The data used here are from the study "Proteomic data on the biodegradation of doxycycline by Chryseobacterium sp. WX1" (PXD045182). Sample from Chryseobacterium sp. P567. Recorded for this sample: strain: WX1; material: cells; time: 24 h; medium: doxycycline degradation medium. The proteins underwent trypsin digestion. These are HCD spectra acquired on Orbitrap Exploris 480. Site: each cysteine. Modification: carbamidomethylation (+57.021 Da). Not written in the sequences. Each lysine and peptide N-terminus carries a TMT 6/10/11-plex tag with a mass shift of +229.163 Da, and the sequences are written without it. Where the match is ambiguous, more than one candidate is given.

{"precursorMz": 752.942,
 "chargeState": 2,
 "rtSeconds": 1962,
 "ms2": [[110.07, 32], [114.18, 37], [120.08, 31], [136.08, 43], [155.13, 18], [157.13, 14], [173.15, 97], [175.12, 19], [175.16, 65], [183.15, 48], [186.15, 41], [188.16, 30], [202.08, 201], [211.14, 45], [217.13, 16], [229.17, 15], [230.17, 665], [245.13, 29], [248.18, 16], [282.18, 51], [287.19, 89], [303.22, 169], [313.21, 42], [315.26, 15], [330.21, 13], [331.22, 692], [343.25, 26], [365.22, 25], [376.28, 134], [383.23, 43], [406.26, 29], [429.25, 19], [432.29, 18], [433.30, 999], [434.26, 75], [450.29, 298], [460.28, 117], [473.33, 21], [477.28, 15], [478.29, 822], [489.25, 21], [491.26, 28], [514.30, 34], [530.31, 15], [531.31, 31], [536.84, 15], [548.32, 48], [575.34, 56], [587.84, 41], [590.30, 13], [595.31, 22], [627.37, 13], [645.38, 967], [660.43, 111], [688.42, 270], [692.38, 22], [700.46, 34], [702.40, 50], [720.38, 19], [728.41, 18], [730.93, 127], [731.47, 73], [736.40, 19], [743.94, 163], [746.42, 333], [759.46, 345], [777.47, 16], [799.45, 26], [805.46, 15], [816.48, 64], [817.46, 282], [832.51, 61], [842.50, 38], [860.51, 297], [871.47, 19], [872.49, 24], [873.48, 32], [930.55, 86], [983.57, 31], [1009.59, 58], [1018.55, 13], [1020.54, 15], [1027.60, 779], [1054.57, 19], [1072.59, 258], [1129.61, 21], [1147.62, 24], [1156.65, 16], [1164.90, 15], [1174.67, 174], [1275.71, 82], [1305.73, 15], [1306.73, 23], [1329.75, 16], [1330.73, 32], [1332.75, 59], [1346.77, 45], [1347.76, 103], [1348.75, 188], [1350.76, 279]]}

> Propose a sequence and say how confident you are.
  TFPLATPDGK - 99%

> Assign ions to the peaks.
immonium F (120.08); PL-CO internal (183.15); PL internal (211.14); FP-CO internal (217.13); whole tag (230.17); FP internal (245.13); PLA internal (282.18); a1 (303.22); b1 (331.22); y1 (376.28); PLAT internal (383.23); FPLA internal (429.25); y2 (433.30); a2 (450.29); b2-H2O (460.28); b2 (478.29); y8++ (514.30); y3-H2O (530.31); y3 (548.32); b3 (575.34); y9++ (587.84); PLATPD internal (595.31); y4-H2O (627.37); y4 (645.38); a4 (660.43); b4 (688.42); y5-H2O (728.41); prec-H2O++ (743.94); y5 (746.42); b5 (759.46); y6-H2O (799.45); y6 (817.46); a6 (832.51); b6-H2O (842.50); b6 (860.51); y7 (930.55); y8-H2O (1009.59); y8 (1027.60); b8-H2O (1054.57); b8 (1072.59); b9 (1129.61); y9-H2O (1156.65); y9 (1174.67)

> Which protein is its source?
Uncharacterized protein (EU348_02750, A0A411DIE3, Chryseobacterium indologenes), residues 253 to 262.

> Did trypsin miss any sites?
The peptide contains none.

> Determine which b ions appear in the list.
b1, b2, b3, b4, b5, b6, b8 and b9.

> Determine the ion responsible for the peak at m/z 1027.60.
m/z 1027.60 is y8: the last 8 residues (PLATPDGK), charge 1+.